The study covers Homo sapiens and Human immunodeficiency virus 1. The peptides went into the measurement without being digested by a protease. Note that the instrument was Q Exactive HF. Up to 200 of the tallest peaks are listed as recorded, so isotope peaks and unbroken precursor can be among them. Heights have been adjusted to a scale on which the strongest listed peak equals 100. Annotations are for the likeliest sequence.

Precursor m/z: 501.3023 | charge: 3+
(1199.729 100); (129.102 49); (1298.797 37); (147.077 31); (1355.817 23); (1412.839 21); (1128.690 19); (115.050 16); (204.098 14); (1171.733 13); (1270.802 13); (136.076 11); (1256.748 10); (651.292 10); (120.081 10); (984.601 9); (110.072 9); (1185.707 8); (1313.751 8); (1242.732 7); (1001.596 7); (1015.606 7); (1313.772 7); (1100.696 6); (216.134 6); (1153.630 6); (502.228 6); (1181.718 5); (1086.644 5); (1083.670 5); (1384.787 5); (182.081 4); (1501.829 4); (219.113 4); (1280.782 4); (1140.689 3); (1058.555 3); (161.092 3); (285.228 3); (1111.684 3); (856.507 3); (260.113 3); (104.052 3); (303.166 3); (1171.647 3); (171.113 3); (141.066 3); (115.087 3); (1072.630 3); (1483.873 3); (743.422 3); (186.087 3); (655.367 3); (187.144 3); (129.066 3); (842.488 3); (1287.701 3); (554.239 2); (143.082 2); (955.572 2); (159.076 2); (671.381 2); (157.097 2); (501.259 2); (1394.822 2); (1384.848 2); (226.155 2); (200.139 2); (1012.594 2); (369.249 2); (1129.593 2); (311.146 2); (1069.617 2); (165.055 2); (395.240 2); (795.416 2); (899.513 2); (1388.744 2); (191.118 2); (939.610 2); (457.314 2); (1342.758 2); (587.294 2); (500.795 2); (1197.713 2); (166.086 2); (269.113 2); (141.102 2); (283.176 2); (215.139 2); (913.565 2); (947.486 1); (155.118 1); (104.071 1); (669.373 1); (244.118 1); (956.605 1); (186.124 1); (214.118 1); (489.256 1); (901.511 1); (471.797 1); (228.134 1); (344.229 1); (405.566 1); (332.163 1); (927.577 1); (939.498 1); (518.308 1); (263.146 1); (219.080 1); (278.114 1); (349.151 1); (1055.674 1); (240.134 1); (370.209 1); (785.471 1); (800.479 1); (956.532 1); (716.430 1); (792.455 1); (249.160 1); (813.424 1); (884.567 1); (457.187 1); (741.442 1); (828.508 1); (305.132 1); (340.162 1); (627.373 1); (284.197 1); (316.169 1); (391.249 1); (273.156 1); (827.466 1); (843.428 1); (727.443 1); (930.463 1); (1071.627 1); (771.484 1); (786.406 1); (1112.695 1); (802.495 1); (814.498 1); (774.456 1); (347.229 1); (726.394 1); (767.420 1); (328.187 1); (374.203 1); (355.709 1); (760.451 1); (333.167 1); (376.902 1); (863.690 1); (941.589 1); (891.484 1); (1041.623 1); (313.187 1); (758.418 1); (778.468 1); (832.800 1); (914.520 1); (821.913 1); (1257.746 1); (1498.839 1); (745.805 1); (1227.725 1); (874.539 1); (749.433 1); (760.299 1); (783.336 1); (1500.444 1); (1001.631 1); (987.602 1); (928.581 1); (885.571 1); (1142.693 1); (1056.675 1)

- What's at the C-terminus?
  The residue is alanine (A).

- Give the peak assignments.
    147.077 y(2) +GA
  204.098 y(3) +G
  303.166 y(4) +V
  374.203 y(5) +A
  216.134 b(2) +SK
  344.229 b(3) +K
  457.314 b(4) +L
  771.484 b(7) +TGR
  884.567 b(8) +L
  1015.606 b(9) +M
  1128.690 b(10) +L
  1199.729 b(11) +A
  1298.797 b(12) +V
  1355.817 b(13) +G
  1412.839 b(14) +G
  129.066 y(2)-H2O
  186.087 y(3)-H2O
  1181.718 b(11)-H2O
  1280.782 b(12)-H2O
  1394.822 b(14)-H2O
  1100.696 a(10)
  1171.733 a(11)
  1270.802 a(12)
  1384.848 a(14)
  115.050 int. GG
  129.102 int. VG-CO
  141.066 int. TG-H2O
  157.097 int. VG
  159.076 int. TG
  171.113 int. AV
  187.144 int. LT-CO
  214.118 int. VGG
  215.139 int. LT
  228.134 int. AVG
  284.197 int. LAV
  316.169 int. MLA
  104.052 imm. M
  885.571 b(8) 13C

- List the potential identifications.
  SKKLTGRLMLAVGGA, near certain

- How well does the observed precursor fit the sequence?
  Taking 501.3009 as the calculated m/z, the error equals +2.7 ppm.

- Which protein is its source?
  Solute carrier family 2, facilitated glucose transporter member 1 (SLC2A1, P11166, Homo sapiens), residues 5 to 19.

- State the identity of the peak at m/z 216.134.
  Assignment for m/z 216.134: b(2), i.e. the first 2 residues (SK), charge 1+.